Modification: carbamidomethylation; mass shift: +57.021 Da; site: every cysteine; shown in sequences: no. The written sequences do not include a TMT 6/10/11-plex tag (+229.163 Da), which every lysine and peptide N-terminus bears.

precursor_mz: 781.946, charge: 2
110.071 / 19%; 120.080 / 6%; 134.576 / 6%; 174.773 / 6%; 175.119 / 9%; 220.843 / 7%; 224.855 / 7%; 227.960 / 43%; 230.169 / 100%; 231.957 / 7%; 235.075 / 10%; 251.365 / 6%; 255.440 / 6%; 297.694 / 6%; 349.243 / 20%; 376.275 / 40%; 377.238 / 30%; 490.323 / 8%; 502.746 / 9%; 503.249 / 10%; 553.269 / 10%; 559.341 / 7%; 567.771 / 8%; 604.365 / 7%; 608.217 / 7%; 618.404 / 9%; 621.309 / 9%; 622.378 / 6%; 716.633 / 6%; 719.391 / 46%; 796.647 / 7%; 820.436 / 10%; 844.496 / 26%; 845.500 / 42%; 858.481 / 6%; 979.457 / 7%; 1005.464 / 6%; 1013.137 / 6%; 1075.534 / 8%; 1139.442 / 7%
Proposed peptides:
1) FINDPEEIK, probability 0.98
Elemental formula: C66[13C]8H117N13[15N]2O21 | Theoretical neutral mass: 1561.8758 Da | Intensity explained: 49% | Bonds covered: 6 of 8 | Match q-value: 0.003
What each peak is: y1 (376.275) | y3 (618.404) | y5 (844.496) | b1 (377.238) | b2 (490.323) | b3 (604.365) | b4 (719.391) | a1 (349.243) | imm. F (120.080) | intact tag (230.169)

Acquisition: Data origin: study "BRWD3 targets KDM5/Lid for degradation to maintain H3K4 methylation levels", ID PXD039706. This sample is of Drosophila melanogaster origin. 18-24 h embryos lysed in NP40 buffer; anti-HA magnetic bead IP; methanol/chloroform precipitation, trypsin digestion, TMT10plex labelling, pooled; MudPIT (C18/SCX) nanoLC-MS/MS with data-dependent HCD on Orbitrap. Experimental condition: material: embryos; time: 18-24 h after egg laying; extract: anti-HA immunoprecipitation; mixed conditions: BRWD3-HA IP and Oregon-R control IP, 3 replicates each. Proteolytic enzyme: trypsin. Measured on Orbitrap Fusion (HCD).